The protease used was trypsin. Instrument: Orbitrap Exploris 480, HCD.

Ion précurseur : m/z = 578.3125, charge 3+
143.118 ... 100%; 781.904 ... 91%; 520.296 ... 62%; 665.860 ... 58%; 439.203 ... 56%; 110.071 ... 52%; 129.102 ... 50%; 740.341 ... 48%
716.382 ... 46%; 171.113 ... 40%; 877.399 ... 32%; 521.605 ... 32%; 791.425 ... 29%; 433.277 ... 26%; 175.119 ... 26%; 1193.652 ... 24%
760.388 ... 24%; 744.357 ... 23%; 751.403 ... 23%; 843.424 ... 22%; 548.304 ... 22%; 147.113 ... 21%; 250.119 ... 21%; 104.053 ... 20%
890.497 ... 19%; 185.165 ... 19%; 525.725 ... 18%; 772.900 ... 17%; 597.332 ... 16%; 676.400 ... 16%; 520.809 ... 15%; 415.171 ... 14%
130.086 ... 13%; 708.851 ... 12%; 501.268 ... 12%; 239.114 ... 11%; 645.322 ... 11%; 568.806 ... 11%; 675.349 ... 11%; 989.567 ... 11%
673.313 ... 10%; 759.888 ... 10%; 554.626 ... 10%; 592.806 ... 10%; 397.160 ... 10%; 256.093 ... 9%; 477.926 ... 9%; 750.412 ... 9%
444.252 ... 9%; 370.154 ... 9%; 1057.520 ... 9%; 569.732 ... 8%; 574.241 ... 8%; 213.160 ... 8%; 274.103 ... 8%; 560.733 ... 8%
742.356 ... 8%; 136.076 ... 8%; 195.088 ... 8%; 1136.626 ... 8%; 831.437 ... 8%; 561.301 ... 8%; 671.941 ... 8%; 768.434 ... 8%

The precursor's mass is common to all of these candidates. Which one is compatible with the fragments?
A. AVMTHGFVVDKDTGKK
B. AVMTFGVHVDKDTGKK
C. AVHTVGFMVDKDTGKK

A. Matched b and y ions by option: 18 for A, 13 for B and 11 for C.

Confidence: 90%
Labelled peaks: 143.12 = a2, 781.90 = y14++, 665.86 = y12++, 110.07 = H immonium, 129.10 = y1-H2O, 716.38 = y13++, 171.11 = b2, 521.61 = y14+++, 791.43 = y7, 433.28 = y4, 1193.65 = y11, 744.36 = b7, 843.42 = b8, 548.30 = y5, 147.11 = y1, 104.05 = M immonium, 890.50 = y8, 772.90 = y14-H2O++, 597.33 = y11++, 676.40 = y6, 130.09 = y1-NH3, 239.11 = int. TH, 989.57 = y9, 554.63 = y15+++, 256.09 = int. DTG-H2O, 477.93 = y13+++, 370.15 = int. MTH, 1057.52 = b10, 274.10 = int. DTG, 195.09 = int. HG, 1136.63 = y10, 831.44 = y15++